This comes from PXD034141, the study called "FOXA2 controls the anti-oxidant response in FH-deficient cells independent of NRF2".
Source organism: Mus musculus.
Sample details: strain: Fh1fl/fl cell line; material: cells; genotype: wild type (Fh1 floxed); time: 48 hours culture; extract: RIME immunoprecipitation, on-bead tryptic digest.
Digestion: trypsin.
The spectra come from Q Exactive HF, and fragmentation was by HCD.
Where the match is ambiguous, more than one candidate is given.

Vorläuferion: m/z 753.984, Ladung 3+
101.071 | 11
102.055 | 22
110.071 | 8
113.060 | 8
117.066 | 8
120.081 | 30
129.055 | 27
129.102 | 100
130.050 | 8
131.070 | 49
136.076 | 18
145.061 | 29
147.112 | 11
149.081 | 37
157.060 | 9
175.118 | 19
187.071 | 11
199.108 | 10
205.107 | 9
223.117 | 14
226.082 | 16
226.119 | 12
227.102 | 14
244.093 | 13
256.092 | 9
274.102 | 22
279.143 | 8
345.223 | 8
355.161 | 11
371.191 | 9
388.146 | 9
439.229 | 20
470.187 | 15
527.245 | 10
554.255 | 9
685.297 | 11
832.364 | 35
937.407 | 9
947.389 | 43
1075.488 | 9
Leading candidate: SGENPEQDEAQKN[Deamidated]FMDTYR - 0.99
PTMs: deamidation on N13; Elemental formula: C93H138N26O38S; Intensity explained: 45%; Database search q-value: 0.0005; From protein: Sterol O-acyltransferase 1 (Soat1, Q61263); Position in protein: 10-28; Protein's organism: Mus musculus
Assignments:
101.071	Q immonium
102.055	E immonium
117.066	a2
120.081	F immonium
136.076	Y immonium
145.061	b2
175.118	y1
256.092	b3-H2O
274.102	b3
355.161	int. PEQ
388.146	b4
439.229	y3
470.187	int. ENPE
554.255	y4
685.297	y5
832.364	y6
947.389	y7
1075.488	y8